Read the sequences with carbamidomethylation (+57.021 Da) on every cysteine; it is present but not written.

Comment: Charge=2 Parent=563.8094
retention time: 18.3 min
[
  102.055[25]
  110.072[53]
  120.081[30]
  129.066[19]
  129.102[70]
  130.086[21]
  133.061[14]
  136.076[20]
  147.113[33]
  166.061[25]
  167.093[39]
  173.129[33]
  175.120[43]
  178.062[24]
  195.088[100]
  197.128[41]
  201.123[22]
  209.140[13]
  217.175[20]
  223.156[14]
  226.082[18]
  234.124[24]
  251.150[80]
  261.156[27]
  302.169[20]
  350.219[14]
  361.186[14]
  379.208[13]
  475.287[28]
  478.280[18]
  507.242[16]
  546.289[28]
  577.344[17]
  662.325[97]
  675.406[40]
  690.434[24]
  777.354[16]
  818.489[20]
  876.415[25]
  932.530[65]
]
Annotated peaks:
- 195.09: b2+
- 932.53: y8+
- 110.07: imm. H
- 175.12: y1+
- 167.09: a2+
- 120.08: imm. F
- 690.43: y6+
- 818.49: y7+
- 478.28: y4+
- 577.34: y5+
- 379.21: y3+
Putative IDs:
- GHNQLVVGFR [99%]
Mods: none | Monoisotopic mass: 1125.6043 Da | Intensity explained: 33% | Bonds covered: 7 of 9 | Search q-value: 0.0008

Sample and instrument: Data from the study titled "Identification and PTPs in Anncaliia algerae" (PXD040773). The sample was taken from Anncaliia algerae. Spores germinated 2 h at 20 °C; polar tubes sonicated and purified by centrifugation; proteins extracted (total SDS/DTT, SDS, or sequential SDS then DTT), trypsin digested; nano-LC C18, Q Exactive HF-X, data-dependent acquisition, Mascot search. Conditions of this sample: material: purified polar tubes from germinated spores; extract: total extract: 2.5% SDS with 100 mM DTT. The protease here was trypsin. MS2 fragmentation method: HCD.